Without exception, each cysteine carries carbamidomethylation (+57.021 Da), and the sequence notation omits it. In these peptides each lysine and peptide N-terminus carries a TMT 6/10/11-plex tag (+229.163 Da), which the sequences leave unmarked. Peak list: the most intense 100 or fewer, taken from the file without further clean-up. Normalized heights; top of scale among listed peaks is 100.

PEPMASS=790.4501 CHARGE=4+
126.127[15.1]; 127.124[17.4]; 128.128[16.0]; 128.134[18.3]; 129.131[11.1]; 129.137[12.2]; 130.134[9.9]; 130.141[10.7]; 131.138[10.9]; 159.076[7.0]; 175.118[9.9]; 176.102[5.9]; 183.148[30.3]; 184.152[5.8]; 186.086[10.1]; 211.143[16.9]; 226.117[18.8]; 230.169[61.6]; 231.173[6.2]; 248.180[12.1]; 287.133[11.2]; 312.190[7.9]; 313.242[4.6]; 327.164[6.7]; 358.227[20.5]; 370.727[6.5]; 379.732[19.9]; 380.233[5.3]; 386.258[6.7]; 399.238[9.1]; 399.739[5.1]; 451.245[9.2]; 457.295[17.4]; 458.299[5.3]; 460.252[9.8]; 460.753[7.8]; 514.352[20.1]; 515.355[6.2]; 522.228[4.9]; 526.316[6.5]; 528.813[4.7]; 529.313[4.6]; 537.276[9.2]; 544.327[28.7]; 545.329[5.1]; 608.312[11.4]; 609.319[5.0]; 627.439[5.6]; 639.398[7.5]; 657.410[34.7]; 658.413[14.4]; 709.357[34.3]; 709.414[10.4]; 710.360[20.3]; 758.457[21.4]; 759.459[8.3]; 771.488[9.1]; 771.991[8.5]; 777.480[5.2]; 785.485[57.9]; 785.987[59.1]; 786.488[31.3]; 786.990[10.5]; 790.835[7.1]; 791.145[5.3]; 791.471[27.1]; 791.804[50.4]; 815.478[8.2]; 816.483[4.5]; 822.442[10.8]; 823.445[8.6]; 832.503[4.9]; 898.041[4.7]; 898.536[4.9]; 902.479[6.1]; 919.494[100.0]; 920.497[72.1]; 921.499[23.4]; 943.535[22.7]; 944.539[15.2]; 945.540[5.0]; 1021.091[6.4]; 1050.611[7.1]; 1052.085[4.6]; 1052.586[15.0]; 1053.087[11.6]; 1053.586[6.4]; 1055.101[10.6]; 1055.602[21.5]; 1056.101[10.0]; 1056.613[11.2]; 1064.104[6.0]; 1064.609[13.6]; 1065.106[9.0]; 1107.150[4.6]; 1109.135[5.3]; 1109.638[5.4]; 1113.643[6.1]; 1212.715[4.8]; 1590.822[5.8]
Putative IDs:
  QVSITGQLGVKPQTGSSIPLTATNFR (firm, 99%)
Modifications: only the fixed ones; Mass error: -4.8 ppm; Intensity explained: 79%; Cleavages seen: 19 of 25; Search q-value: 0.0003; Organism: Mus musculus; Residues the ladder does not order: P12-Q13, T14-S17, T23-F25
Fragment annotation: 175.118 -> y1, 537.276 -> y4, 608.312 -> y5, 709.357 -> y6, 822.442 -> y7, 919.494 -> y8, 460.252 -> y8(2+), 1052.085 -> y18(2+), 358.227 -> b1, 457.295 -> b2, 544.327 -> b3, 657.410 -> b4, 758.457 -> b5, 815.478 -> b6, 943.535 -> b7, 1113.643 -> b9, 1212.715 -> b10, 785.485 -> b11(2+), 898.041 -> b13(2+), 1064.104 -> b17(2+), 451.245 -> y8-18(2+), 526.316 -> b3-18, 639.398 -> b4-18, 1055.101 -> b17-18(2+), 1055.602 -> b17-17(2+), 159.076 -> int. TG, 183.148 -> int. IP-28, 186.086 -> int. GQ, 211.143 -> int. IP, 226.117 -> int. PQ, 287.133 -> int. TGQ, 312.190 -> int. PLT, 327.164 -> int. PQT, 514.352 -> int. GVK, 627.439 -> int. LGVK, 230.169 -> whole tag, 126.127 -> reporter ion, 127.124 -> reporter ion, 128.128 -> reporter ion, 128.134 -> reporter ion, 129.131 -> reporter ion, 129.137 -> reporter ion, 130.134 -> reporter ion, 130.141 -> reporter ion, 131.138 -> reporter ion, 184.152 -> int. IP-28 13C, 231.173 -> whole tag 13C, 458.299 -> b2 13C, 460.753 -> y8(2+) 13C, 515.355 -> int. GVK 13C, 545.329 -> b3 13C, 609.319 -> y5 13C, 658.413 -> b4 13C, 710.360 -> y6 13C, 759.459 -> b5 13C, 785.987 -> b11(2+) 13C, 786.488 -> b11(2+) 13C2, 786.990 -> b11(2+) 13C3, 816.483 -> b6 13C, 823.445 -> y7 13C, 898.536 -> b13(2+) 13C, 920.497 -> y8 13C, 921.499 -> y8 13C2, 944.539 -> b7 13C, 945.540 -> b7 13C2, 1056.101 -> b17-17(2+) 13C, 1064.609 -> b17(2+) 13C, 1065.106 -> b17(2+) 13C2

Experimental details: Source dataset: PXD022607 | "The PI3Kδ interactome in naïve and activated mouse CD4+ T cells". The material is from Mus musculus. Peptides were produced with trypsin as the protease. Which instrument and fragmentation? Q Exactive Plus and HCD.